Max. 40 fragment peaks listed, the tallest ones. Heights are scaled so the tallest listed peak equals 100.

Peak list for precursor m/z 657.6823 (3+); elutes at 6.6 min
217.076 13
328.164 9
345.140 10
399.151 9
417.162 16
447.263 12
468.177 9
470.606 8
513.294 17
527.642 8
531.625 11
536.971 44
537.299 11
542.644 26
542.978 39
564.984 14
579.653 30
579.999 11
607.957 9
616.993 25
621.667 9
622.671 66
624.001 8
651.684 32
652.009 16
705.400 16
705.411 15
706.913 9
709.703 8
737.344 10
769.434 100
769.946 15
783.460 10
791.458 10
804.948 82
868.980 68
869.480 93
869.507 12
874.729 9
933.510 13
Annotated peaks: {"internal-QAQ": 328.16, "y3-H2O": 345.14, "y4-NH3": 417.16, "precursor-H2O+++": 651.68, "precursor-NH3+++": 652.01, "b13++": 705.40, "b14++": 769.43, "b15++": 804.95, "b16++": 868.98, "b16++ iso1": 869.48, "b17++": 933.51}
Best candidate: VKGNLRRTGQEVAQAQES
Posterior probability: 90%
Other possibilities: nothing close
PTMs: none
Elemental formula: C80H139N29O29
Error: -2.2 ppm
Share of listed intensity explained: 49%
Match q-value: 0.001
Organism: Mus musculus
Neutral mass: 1970.025 Da
Residues the ladder does not order: V1-A13

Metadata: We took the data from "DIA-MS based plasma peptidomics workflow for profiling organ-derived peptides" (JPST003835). Sampled organism(s): Mus musculus. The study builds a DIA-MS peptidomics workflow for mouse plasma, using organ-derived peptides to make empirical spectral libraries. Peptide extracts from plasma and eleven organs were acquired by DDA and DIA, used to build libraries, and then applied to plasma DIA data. Experimental condition: material: kidney; extract: endogenous peptide extract. The peptides were analyzed without enzymatic digestion. Measurements were performed with timsTOF HT as the instrument.